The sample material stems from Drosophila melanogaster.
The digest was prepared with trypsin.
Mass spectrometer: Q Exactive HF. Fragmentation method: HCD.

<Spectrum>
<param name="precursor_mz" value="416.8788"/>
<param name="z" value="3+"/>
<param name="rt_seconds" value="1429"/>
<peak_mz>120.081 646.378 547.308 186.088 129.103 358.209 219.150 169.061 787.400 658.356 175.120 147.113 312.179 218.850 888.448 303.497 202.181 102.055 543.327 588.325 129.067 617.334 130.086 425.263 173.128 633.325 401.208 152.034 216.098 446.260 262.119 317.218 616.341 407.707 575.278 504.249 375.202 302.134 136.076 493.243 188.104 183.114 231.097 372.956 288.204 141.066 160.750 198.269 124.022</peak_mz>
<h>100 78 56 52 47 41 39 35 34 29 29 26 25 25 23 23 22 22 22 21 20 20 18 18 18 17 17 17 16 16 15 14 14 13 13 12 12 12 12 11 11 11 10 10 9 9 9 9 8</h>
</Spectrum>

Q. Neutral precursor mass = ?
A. 1247.615 Da, calculated as (m/z − 1.00728) × 3.

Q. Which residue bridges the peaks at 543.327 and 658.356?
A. The distance between the peaks is 115.029, which fits the residue mass of aspartate (D), 115.027.

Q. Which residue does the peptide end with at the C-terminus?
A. The residue is lysine (K).

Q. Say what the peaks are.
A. E immonium (102.06) | F immonium (120.08) | y1-H2O (129.10) | y1-NH3 (130.09) | y1 (147.11) | a2 (219.15) | y3 (358.21) | y5 (543.33) | y10²⁺ (575.28) | y6 (658.36) | y7 (787.40) | y8 (888.45)

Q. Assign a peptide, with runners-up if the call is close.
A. VFNTEDGKPNK
Assignment confidence: 99%
Looks chimeric with: GQVTEAVK (2+), giving b2 (186.09) | y3 (317.22) | y4 (446.26) | y5 (547.31) | y6 (646.38)